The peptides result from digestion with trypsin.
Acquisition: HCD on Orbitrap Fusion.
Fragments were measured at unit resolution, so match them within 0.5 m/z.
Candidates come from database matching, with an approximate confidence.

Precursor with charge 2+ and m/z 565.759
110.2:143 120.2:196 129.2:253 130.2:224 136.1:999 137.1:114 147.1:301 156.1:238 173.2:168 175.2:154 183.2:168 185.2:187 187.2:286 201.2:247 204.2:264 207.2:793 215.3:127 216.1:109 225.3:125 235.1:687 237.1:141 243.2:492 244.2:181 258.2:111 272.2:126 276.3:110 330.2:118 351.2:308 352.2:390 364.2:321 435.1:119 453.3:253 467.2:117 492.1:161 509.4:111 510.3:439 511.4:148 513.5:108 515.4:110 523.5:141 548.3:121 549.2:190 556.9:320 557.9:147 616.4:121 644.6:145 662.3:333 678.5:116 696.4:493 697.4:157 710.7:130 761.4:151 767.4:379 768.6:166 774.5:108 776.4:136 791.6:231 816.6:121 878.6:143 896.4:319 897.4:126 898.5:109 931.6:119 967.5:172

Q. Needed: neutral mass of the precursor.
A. 1129.503 Da. Working: subtract the proton mass 1.00728 from the m/z, then multiply by 2.

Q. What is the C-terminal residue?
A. The residue is histidine (H).

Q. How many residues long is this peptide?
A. Peptide length = 11 residues.

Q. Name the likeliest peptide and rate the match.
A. YAEAGEGPISH
Match confidence: secure

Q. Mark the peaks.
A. 156.1 = y1; 243.2 = y2; 453.3 = y4; 510.3 = y5; 696.4 = y7; 767.4 = y8; 896.4 = y9; 967.5 = y10; 235.1 = b2; 364.2 = b3; 435.1 = b4; 207.2 = a2; 556.9 = p-H2O²⁺; 110.2 = H immonium; 511.4 = y5 13C; 697.4 = y7 13C; 768.6 = y8 13C; 897.4 = y9 13C

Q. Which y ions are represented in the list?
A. y1, y2, y4, y5, y7, y8, y9 and y10.